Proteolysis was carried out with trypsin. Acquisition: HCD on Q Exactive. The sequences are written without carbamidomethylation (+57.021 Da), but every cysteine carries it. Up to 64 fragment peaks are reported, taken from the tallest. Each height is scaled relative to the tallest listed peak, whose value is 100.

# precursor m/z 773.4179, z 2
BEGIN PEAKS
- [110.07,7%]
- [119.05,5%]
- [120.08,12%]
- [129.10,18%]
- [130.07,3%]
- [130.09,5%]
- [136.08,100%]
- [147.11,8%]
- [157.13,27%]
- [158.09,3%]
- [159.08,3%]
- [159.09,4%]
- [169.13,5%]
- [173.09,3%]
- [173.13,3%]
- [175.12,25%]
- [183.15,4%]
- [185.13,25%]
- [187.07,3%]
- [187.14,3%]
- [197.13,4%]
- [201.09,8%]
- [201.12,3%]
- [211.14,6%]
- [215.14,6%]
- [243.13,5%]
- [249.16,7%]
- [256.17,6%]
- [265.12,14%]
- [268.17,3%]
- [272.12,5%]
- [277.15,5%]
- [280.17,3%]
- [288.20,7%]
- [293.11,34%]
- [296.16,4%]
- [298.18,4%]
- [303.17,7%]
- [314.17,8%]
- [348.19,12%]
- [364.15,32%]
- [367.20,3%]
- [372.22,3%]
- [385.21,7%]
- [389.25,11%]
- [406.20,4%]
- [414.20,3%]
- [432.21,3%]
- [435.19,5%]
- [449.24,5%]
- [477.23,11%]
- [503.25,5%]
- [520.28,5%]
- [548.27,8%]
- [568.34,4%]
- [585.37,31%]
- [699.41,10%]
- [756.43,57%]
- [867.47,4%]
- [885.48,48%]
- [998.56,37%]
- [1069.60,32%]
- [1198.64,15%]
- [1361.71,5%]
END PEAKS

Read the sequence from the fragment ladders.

The uncharged mass of the precursor at m/z 773.4179 (2+) is 1544.821 Da.

Reading from the C-terminal end, the y series starts at water plus a proton (19.018):
y1 175.12: +156.10 = R
y2 288.20: +113.08 = L/I
y3 389.25: +101.05 = T
y5 585.37: +196.12 = a gap (could be P + V, in either order)
y6 699.41: +114.04 = N
y7 756.43: +57.02 = G
y8 885.48: +129.05 = E
y9 998.56: +113.08 = L/I
y10 1069.60: +71.04 = A
y11 1198.64: +129.04 = E
y12 1361.71: +163.07 = Y
Going from the last y ion to the whole peptide (MH+): 184.12 = a gap (could be A + L/I, in either order)

From the N-terminus, the b series, with one proton (1.007) as its origin:
b2 185.13: +184.12 = a gap (could be A + L/I, in either order)
b3 348.19: +163.06 = Y
b4 477.23: +129.04 = E
b5 548.27: +71.04 = A

So far the sequence reads (184.12 Da)YEALEGN(196.12 Da)TLR, with masses in place of the unread parts. Any L could be I.

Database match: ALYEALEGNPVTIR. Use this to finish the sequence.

Gap 184.12 -> AL (184.121)
Gap 196.12 -> PV (196.121)
Calculated mass 1544.820 Da; observed 1544.821 Da.

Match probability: 99%
Fragment assignments: Y immonium = 136.08; y7 = 756.43; y8 = 885.48; y9 = 998.56; internal YE = 293.11; y10 = 1069.60; internal YEA = 364.15; y5 = 585.37; a2 = 157.13; y1 = 175.12; b2 = 185.13; y11 = 1198.64; internal YE-CO = 265.12; b3 = 348.19; y3 = 389.25; b4 = 477.23; y6 = 699.41; b5 = 548.27; internal EAL = 314.17; internal EA = 201.09; internal LY-CO = 249.16; y2 = 288.20; internal TI = 215.14; a4 = 449.24; a5 = 520.28; internal PV-CO = 169.13; internal LY = 277.15; internal LE = 243.13; y12 = 1361.71; internal PV = 197.13; y8-H2O = 867.47; internal LYE = 406.20; y5-NH3 = 568.34; internal EAL-H2O = 296.16; internal PVT = 298.18; internal TI-CO = 187.14; internal VT = 201.12; internal VT-CO = 173.13; y1-NH3 = 158.09; internal PVT-H2O = 280.17; internal EG-CO = 159.08; internal EA-CO = 173.09; internal EG = 187.07; internal LEGN = 414.20; y3-NH3 = 372.22